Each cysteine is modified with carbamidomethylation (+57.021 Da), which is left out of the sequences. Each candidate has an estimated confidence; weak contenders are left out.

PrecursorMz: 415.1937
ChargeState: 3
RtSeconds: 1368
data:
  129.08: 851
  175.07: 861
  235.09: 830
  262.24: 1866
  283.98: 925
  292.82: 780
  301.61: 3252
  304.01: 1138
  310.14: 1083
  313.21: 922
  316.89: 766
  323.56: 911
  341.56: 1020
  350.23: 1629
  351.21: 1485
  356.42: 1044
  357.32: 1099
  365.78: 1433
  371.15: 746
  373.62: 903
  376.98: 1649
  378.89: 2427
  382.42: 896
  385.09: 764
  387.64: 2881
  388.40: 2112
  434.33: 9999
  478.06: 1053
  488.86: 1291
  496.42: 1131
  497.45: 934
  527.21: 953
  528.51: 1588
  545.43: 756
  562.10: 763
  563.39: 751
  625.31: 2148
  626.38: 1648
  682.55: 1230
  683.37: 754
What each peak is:
* 175.07 = y1+
* 262.24 = y2+
* 301.61 = y6-H2O++ or y6-NH3++
* 310.14 = y6++
* 313.21 = b6++
* 434.33 = y4+
* 496.42 = b5+
* 545.43 = y5-NH3+
* 625.31 = b6+
* 682.55 = b7+
Interpretation: LHTGSEGQGDSR - very strong, 99%
Modified residues: none
Elemental formula: C48H78N18O21
Calculated monoisotopic mass: 1242.5589 Da
Cleavages seen: 6 of 11
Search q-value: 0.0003
Neutral mass: 1242.559 Da

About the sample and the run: The sample is from Bos taurus. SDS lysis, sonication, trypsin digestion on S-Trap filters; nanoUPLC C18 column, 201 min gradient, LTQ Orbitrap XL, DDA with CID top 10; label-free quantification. Sample conditions: material: brain cortex; health: healthy; treatment: aged (16-24 years). Digest: trypsin. The peptide ions were fragmented by CID. Low-resolution MS/MS; allow 0.5 m/z on fragment masses.